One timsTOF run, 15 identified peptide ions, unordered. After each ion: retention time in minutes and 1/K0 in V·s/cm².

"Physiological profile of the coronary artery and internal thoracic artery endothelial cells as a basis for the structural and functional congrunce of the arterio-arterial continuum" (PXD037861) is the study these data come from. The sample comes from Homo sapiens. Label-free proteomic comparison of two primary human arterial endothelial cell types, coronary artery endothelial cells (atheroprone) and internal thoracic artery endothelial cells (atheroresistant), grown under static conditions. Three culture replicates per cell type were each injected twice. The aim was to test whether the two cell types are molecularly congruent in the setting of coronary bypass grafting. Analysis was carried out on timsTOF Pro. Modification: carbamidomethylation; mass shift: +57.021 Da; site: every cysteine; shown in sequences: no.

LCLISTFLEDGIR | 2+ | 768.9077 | 40.0 min | 1.071
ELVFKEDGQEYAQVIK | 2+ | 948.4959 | 23.8 min | 1.136
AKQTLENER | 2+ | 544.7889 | 5.9 min | 0.886
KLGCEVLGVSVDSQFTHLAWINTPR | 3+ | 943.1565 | 35.0 min | 1.168
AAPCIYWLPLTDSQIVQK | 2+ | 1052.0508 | 37.9 min | 1.224
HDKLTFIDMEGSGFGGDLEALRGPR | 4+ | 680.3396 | 31.5 min | 1.001
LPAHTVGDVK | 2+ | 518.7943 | 8.5 min | 0.865
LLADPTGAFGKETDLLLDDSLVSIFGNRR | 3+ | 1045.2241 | 46.4 min | 1.251
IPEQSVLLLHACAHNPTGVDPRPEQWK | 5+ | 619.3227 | 25.2 min | 0.966
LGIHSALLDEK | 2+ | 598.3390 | 18.2 min | 0.952
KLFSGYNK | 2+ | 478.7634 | 13.9 min | 0.854
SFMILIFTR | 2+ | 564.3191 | 39.1 min | 0.904
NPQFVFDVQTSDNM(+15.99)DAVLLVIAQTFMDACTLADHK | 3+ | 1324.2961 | 45.7 min | 1.216
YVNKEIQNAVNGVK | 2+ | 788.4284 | 16.1 min | 1.082
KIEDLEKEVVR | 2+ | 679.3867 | 16.3 min | 1.014